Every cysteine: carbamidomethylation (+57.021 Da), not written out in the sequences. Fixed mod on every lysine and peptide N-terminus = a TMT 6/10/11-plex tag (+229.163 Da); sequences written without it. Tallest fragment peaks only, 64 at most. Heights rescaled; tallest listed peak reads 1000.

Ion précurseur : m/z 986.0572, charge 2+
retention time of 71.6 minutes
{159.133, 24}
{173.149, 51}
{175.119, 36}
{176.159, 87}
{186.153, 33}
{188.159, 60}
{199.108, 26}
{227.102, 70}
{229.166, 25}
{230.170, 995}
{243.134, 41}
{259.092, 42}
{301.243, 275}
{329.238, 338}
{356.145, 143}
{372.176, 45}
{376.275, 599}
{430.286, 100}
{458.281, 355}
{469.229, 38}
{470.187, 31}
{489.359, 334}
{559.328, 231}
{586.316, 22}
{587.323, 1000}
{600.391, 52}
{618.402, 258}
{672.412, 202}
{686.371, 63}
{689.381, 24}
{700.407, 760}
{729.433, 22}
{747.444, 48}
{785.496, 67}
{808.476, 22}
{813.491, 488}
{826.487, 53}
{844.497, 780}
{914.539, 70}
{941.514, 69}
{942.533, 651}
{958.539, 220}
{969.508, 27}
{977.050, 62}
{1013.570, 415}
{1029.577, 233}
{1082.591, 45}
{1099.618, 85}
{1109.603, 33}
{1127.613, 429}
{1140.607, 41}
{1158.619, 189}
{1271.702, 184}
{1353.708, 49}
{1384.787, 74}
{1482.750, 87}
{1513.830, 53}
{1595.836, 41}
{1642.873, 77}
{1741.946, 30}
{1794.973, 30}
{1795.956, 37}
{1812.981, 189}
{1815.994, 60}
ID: VEEIIEANPEEIK (almost certain, 99%)
Modifications: only the fixed ones | Chemical formula: C82[13C]8H149N17[15N]2O29 | Mass error: +1.1 ppm | Explained intensity: 92% | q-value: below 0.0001 | Measured neutral mass: 1970.100 Da | Order not fixed by the main ion series: none
Fragment ions:
| m/z | ion |
|---|---|
| 587.32 | b3 |
| 230.17 | cleaved tag |
| 844.50 | y5 |
| 700.41 | b4 |
| 942.53 | b6 |
| 376.28 | y1 |
| 813.49 | b5 |
| 1127.61 | b8 |
| 1013.57 | b7 |
| 458.28 | b2 |
| 329.24 | b1 |
| 489.36 | y2 |
| 301.24 | a1 |
| 618.40 | y3 |
| 1029.58 | y7 |
| 559.33 | a3 |
| 958.54 | y6 |
| 672.41 | a4 |
| 1158.62 | y8 |
| 1271.70 | y9 |
| 356.15 | PEE internal |
| 430.29 | a2 |
| 1482.75 | b11 |
| 1099.62 | a8 |
| 1642.87 | y12 |
| 1384.79 | y10 |
| 227.10 | PE internal |
| 914.54 | a6 |
| 941.51 | y6-17 |
| 785.50 | a5 |
| 977.05 | precursor-18(2+) |
| 1513.83 | y11 |
| 826.49 | y5-18 |
| 600.39 | y3-18 |
| 1353.71 | b10 |
| 747.44 | y4 |
| 372.18 | EEI internal |
| 259.09 | EE internal |
| 1595.84 | b12 |
| 1140.61 | y8-18 |
| 243.13 | EI internal |
| 469.23 | PEEI internal |
| 1109.60 | b8-18 |
| 470.19 | NPEE internal |
| 199.11 | PE-28 internal |
| 729.43 | y4-18 |

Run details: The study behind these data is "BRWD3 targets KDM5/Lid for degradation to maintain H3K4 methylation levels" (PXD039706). The sample was prepared from Drosophila melanogaster. Conditions of this sample: material: embryos; time: 18-24 h after egg laying; extract: anti-HA immunoprecipitation; mixed conditions: BRWD3-HA IP and Oregon-R control IP, 3 replicates each. Proteins were subjected to digestion with trypsin. Peptides were fragmented with HCD and the spectra were recorded on Orbitrap Fusion.